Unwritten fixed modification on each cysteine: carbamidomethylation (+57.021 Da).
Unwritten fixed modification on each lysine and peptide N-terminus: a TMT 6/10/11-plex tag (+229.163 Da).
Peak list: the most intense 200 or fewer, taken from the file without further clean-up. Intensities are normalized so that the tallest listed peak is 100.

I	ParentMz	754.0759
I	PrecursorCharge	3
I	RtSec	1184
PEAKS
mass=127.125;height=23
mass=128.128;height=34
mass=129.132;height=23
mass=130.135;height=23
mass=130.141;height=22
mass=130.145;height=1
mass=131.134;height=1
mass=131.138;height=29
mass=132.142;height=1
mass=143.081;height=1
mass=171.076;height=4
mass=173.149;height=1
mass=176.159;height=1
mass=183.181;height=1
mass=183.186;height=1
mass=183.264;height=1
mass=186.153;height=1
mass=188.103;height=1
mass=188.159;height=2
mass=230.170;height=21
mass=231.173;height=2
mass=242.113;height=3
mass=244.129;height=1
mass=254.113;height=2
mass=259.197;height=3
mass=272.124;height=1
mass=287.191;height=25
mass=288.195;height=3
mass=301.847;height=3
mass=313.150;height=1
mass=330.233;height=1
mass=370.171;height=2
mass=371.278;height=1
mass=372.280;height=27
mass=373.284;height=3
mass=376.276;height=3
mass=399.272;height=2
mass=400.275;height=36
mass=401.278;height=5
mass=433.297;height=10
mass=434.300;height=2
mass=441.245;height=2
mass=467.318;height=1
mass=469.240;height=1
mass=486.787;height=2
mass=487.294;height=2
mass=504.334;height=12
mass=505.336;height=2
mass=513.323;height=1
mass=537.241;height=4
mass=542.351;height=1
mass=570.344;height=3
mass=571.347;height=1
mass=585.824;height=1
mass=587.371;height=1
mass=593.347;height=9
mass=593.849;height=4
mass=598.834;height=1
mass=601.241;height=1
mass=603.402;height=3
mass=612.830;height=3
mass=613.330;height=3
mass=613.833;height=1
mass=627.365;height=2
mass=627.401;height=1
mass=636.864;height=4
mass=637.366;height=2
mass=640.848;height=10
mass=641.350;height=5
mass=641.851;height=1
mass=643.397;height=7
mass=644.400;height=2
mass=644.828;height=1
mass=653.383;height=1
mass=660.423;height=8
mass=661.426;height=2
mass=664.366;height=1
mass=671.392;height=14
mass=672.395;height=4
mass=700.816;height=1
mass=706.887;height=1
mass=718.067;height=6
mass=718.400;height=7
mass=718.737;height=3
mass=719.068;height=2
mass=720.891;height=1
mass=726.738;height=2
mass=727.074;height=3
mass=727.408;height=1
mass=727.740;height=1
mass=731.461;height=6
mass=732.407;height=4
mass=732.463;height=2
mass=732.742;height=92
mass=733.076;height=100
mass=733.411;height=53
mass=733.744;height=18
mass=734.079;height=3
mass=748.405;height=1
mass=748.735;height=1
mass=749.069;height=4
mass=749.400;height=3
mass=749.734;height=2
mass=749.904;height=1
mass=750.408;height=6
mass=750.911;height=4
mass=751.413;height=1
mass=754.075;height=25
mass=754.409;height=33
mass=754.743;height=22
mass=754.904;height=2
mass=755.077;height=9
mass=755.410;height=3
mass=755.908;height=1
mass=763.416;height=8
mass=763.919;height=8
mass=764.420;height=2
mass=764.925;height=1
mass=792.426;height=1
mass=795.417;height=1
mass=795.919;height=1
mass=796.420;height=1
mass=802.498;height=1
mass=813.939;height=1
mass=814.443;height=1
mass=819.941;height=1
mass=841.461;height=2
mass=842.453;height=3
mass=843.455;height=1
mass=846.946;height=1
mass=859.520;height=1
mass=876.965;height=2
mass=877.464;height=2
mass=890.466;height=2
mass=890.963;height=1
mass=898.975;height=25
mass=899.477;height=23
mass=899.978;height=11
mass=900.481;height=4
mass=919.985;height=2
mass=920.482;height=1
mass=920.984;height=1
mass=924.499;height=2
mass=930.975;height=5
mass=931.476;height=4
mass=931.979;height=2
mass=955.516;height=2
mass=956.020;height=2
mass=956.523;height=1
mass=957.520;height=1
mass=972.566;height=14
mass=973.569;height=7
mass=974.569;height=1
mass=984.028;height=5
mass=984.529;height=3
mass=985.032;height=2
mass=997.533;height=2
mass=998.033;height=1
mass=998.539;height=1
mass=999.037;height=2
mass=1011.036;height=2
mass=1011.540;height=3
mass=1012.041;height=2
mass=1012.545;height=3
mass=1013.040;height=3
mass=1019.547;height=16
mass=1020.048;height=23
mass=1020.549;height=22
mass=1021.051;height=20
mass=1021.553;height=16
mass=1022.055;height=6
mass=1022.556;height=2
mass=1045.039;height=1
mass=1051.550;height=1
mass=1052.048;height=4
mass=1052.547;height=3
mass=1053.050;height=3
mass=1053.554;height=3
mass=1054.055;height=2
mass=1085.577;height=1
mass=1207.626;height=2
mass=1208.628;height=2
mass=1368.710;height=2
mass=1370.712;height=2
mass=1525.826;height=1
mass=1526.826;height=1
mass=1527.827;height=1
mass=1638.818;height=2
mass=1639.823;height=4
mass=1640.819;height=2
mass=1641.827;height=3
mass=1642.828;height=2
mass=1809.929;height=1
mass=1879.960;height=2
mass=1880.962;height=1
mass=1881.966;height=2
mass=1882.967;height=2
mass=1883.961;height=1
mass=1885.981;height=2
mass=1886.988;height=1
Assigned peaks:
ion	m/z
precursor-CH4SO^3 M+1	733.076
precursor-CH4SO^3	732.742
precursor-CH4SO^3 M+2	733.411
b2	400.275
reporter	128.128
precursor^3 M+1	754.409
reporter	131.138
a2	372.280
b1	287.191
y18-CH4SO^2	898.975
precursor^3	754.075
reporter	130.135
y18-CH4SO^2 M+1	899.477
reporter	129.132
reporter	127.125
precursor^3 M+2	754.743
reporter	130.141
whole tag	230.170
precursor-CH4SO^3 M+3	733.744
b5	671.392
y9	972.566
y3	504.334
y18-CH4SO^2 M+2	899.978
y2	433.297
y11^2	593.347
precursor^3 M+3	755.077
y15-CH4SO^2	763.416
y15-CH4SO^2 M+1	763.919
y5	660.423
y9 M+1	973.569
y5-NH3	643.397
y6	731.461
b2 M+1	401.278
y18^2	930.975
y18^2 M+1	931.476
y12^2	636.864
y11^2 M+1	593.849
y18-CH4SO^2 M+3	900.481
b5 M+1	672.395
a2 M+1	373.284
a1	259.197
internal P(ox)GA	242.113
y1	376.276
b4	570.344
b1 M+1	288.195
y4	603.402
y15-CH4SO^2 M+2	764.420
y3 M+1	505.336
y6 M+1	732.463
internal P(ox)GT-H2O	254.113
y5 M+1	661.426
b8-CH4SO	924.499
y12^2 M+1	637.366
y5-NH3 M+1	644.400
whole tag M+1	231.173
b7	841.461
y18^2 M+2	931.979
internal P(ox)GAAG	370.171
y9^2	486.787
y2 M+1	434.300
y7	802.498
b5-H2O	653.383
precursor-NH3^3	748.405
y15-CH4SO	1525.826
internal P(ox)GT	272.124
y15-CH4SO M+1	1526.826
internal P(ox)GAAGV	469.240
y15-CH4SO^2 M+3	764.925
reporter M+1	132.142
b3	513.323
y8	859.520
internal P(ox)GAA	313.150
reporter	130.145
y15^2 M+2	796.420
y15^2	795.417
b4 M+1	571.347
b11^2	644.828
precursor-NH3^3 M+1	748.735
y15^2 M+1	795.919
reporter	131.134
y15-CH4SO M+2	1527.827
a4	542.351
y9 M+2	974.569
Top hit: GLP(ox)GTP(ox)GM(ox)SGRP(ox)GAAGVAGK [75%]

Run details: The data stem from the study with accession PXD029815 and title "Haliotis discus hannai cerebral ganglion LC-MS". The sample was obtained from Haliotis discus hannai. Cleaved with trypsin. Instrument: LTQ FT, HCD.